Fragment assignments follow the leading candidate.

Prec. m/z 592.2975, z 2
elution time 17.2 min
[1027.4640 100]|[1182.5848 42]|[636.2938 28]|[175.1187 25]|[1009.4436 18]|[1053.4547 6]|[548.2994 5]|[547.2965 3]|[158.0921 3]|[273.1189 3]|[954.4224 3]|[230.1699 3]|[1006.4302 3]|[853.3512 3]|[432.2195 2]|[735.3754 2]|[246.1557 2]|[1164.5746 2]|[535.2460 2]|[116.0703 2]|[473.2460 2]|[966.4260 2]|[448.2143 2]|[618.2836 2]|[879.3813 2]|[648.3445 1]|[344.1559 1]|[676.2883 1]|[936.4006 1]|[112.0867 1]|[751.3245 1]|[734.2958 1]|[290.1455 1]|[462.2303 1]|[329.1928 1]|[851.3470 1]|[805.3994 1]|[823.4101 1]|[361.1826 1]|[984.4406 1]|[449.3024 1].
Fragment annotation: 175.12 y1, 290.15 y2, 361.18 y3, 448.21 y4, 535.25 y5, 636.29 y6, 751.32 y7, 548.30 b3, 823.41 b6, 158.09 y1-NH3, 273.12 y2-NH3, 344.16 y3-NH3, 618.28 y6-H2O, 734.30 y7-NH3, 805.40 b6-H2O, 112.09 R-NH3 immonium
Putative peptide: [TMTpro]-GADTSSADR
Confidence: 99%
Alternatives: nothing close
Mods: a TMTpro tag on the N-terminus
Elemental formula: C40[13C]7H79N13[15N]2O20
Mass error: +0.3 ppm
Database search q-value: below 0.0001
Observed mass: 1182.580 Da

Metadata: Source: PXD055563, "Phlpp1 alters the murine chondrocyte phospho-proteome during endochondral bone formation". Sample origin: Mus musculus. The sample: material: chondrocytes; extract: total protein (unenriched); fraction: 09. Peptides were generated by digestion with trypsin. The instrument in this experiment was Orbitrap Fusion Lumos.